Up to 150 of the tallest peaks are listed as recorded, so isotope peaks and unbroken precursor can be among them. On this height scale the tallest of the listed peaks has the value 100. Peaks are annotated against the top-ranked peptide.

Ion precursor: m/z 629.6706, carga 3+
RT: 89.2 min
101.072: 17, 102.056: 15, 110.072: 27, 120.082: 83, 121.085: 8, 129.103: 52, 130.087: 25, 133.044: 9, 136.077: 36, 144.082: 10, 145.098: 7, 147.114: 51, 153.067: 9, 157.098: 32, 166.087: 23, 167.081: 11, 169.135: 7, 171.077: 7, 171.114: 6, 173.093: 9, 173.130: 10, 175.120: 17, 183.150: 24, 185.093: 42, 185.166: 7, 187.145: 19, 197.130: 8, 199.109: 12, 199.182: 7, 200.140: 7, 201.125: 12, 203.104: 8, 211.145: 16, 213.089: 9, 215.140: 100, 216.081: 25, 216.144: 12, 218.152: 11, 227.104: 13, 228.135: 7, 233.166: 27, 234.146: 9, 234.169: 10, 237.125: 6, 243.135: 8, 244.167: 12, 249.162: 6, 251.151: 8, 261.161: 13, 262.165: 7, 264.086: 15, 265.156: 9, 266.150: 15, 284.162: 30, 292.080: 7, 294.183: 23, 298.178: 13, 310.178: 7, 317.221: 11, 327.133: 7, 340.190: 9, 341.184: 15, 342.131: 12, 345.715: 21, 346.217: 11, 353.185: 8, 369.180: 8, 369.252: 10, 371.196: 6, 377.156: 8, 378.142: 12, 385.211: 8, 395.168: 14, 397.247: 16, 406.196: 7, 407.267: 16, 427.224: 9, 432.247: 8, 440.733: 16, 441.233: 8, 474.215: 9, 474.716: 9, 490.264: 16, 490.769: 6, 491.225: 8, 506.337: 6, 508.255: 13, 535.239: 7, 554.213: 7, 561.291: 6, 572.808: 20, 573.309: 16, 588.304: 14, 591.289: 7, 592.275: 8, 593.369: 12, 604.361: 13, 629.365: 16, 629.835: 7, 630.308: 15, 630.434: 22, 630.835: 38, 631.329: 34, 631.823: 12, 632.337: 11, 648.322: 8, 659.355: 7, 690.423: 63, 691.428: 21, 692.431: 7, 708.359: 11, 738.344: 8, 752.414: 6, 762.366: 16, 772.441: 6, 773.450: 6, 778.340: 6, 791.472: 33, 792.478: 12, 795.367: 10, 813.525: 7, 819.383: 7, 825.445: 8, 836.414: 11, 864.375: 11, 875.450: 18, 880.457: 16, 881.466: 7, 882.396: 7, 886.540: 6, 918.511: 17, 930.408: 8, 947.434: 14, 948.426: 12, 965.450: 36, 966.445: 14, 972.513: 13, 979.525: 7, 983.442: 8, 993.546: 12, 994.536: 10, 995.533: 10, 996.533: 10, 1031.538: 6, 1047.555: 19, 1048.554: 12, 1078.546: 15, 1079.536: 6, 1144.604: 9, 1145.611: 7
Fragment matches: 147.114 y1+ +K, 294.183 y2+ +F, 407.267 y3+ +I, 506.337 y4+ +V, 593.369 y5+ +S, 690.423 y6+ +P, 345.715 y6++, 791.472 y7+ +T, 395.168 b3+ +QEH, 508.255 b4+ +L, 738.344 b6+ +TE, 795.367 b7+ +G, 882.396 b8+ +S, 983.442 b9+ +T, 129.103 y1-H2O+, 130.087 y1-NH3+, 886.540 y8-H2O+, 377.156 b3-H2O+, 378.142 b3-NH3+, 491.225 b4-NH3+, 591.289 b5-H2O+, 592.275 b5-NH3+, 778.340 b7-NH3+, 101.072 a1+, 266.150 int. PSV-H2O, 284.162 int. PSV, 385.211 int. TPSV, 397.247 int. PSVI, 102.056 immonium E, 110.072 immonium H, 120.082 immonium F, 121.085 immonium F iso1, 346.217 y6++ iso1, 691.428 y6+ iso1, 692.431 y6+ iso2, 792.478 y7+ iso1
Sequence: QEHLTEGSTLTPSVIFK (prob. 0.99)
Modifications: none; Calculated monoisotopic mass: 1885.9785 Da; Precursor error: +6.0 ppm; Backbone bonds with an ion: 13 of 16; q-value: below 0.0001; From protein: Uncharacterized protein (CAALFM_C105660CA, A0A1D8PDK7); Protein positions: 374-390; Taxon: Candida albicans; Order not fixed by the main ion series: Q1-H3, T5-E6

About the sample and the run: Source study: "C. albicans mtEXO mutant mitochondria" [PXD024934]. The sample was obtained from Candida albicans. Conditions of this sample: material: isolated mitochondria; extract: FASP trypsin digest. Proteolysis: trypsin. Instrument = LTQ Orbitrap Elite; fragmentation = HCD.